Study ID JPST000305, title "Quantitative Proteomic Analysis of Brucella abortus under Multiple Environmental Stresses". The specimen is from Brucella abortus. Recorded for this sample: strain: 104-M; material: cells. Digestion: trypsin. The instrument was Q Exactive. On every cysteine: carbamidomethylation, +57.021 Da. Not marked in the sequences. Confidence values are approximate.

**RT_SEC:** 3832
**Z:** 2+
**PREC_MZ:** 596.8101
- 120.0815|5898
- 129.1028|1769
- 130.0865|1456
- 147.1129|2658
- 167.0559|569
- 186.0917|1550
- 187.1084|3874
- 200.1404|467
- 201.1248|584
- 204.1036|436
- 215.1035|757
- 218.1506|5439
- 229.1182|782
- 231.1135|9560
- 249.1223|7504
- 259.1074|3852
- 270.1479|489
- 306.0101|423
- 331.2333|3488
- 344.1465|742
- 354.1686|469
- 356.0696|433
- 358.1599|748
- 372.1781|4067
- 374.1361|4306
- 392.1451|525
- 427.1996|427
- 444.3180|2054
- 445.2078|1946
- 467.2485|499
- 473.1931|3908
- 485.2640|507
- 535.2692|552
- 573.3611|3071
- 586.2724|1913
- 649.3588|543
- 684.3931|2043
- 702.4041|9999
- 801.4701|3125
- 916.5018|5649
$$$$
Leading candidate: EFDVEELIAK
Confidence: 99%
Modifications: none | Chemical formula: C54H85N11O19 | Calculated mass: 1191.6023 Da | Cleavages seen: 8 of 9 | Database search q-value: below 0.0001 | From protein: Protein-methionine-sulfoxide reductase catalytic subunit MsrP (msrP, Q579K3) | Taxon: Brucella abortus
Identified fragments:
  120.0815 imm F
  129.1028 y(1)-H2O
  130.0865 y(1)-NH3
  147.1129 y(1)
  187.1084 internal-DV-CO
  200.1404 y(2)-H2O
  201.1248 y(2)-NH3
  215.1035 internal-DV
  218.1506 y(2)
  229.1182 internal-VE
  249.1223 a(2)
  259.1074 b(2)-H2O
  331.2333 y(3)
  344.1465 internal-DVE
  354.1686 internal-EEL-H2O
  358.1599 internal-VEE
  372.1781 internal-EEL
  374.1361 b(3)-H2O
  392.1451 b(3)
  444.3180 y(4)
  485.2640 internal-EELI
  573.3611 y(5)
  684.3931 y(6)-H2O
  702.4041 y(6)
  801.4701 y(7)
  916.5018 y(8)